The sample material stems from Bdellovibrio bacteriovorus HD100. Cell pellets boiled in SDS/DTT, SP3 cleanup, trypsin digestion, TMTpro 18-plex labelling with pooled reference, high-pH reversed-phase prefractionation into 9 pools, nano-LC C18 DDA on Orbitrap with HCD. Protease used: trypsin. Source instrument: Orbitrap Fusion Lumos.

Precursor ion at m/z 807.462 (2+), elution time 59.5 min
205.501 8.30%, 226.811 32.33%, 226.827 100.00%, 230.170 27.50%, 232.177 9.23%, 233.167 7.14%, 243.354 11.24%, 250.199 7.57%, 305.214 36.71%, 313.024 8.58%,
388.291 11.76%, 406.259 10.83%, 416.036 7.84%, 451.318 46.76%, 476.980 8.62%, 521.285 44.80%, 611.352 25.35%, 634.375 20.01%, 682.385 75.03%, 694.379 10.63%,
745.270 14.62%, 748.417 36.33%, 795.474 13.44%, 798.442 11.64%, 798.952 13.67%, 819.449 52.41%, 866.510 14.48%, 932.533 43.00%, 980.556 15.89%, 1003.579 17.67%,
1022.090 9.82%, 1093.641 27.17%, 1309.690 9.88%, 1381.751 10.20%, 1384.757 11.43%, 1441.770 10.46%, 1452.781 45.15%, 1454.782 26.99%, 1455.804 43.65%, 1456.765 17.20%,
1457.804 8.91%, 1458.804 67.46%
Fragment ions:
- y1, 451.318
- y2, 611.352
- y3, 682.385
- y4, 795.474
- y5, 866.510
- y6, 980.556
- y7, 1093.641
- b1, 406.259
- b2, 521.285
- b3, 634.375
- b4, 748.417
- b5, 819.449
- b6, 932.533
- b7, 1003.579
- parent-NH3²⁺, 798.952
- whole tag, 305.214
Top hit: (+304.21)-TDLNAIAC(+57.02)K(+304.21)
Chance of being right: 0.99
Not ruled out: -
Modifications: a TMTpro tag on the N-terminus, carbamidomethylation on C8 and a TMTpro tag on K9 | Calculated monoisotopic mass: 1612.9104 Da | Intensity explained: 48% | Bond coverage: 8 of 8 | Protein match: Uncharacterized protein (Bd0149, Q6MRD8) | Residues: 189-197 | Neutral mass: 1612.909 Da